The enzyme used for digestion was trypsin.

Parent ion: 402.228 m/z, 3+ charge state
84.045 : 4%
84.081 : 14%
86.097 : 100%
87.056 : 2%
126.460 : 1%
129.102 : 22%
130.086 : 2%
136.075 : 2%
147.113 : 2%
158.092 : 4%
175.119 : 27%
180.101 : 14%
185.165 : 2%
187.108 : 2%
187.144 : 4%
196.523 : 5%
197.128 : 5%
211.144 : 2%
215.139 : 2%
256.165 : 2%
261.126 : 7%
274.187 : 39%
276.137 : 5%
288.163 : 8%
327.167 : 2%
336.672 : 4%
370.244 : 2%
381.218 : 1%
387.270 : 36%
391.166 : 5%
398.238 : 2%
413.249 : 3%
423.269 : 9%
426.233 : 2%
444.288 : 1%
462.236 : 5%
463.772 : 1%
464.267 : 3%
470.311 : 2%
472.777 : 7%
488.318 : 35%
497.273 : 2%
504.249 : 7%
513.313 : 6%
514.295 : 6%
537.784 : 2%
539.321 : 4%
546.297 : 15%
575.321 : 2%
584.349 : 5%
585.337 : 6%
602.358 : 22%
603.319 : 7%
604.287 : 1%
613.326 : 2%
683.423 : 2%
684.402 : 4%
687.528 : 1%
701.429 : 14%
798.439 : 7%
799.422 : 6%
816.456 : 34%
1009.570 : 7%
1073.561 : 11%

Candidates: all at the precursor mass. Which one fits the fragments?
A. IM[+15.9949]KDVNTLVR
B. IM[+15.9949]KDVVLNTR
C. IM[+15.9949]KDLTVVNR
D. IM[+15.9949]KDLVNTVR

Candidate A. b and y ion matches: 12 for A, 9 for B, 7 for C and 8 for D.

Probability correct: 99%
Ion assignments:
- 86.097: L/I immonium
- 274.187: y2
- 387.270: y3
- 488.318: y4
- 816.456: y7
- 175.119: y1
- 602.358: y5
- 546.297: y9++
- 84.081: K-NH3 immonium
- 701.429: y6
- 261.126: b2
- 504.249: b4
- 603.319: b5
- 798.439: y7-H2O
- 472.777: y8++
- 514.295: y9-CH4SO++
- 585.337: y5-NH3
- 799.422: y7-NH3
- 391.166: int. M[+15.9949]KD
- 276.137: int. M[+15.9949]K
- 197.128: b2-CH4SO
- 584.349: y5-H2O
- 187.144: int. TL-CO
- 539.321: b5-CH4SO
- 684.402: y6-NH3
- 158.092: y1-NH3
- 464.267: y8-NH3++
- 215.139: int. TL
- 370.244: y3-NH3
- 470.311: y4-H2O
- 87.056: N immonium
- 537.784: y9-NH3++
- 575.321: a5
- 683.423: y6-H2O
- 463.772: y8-H2O++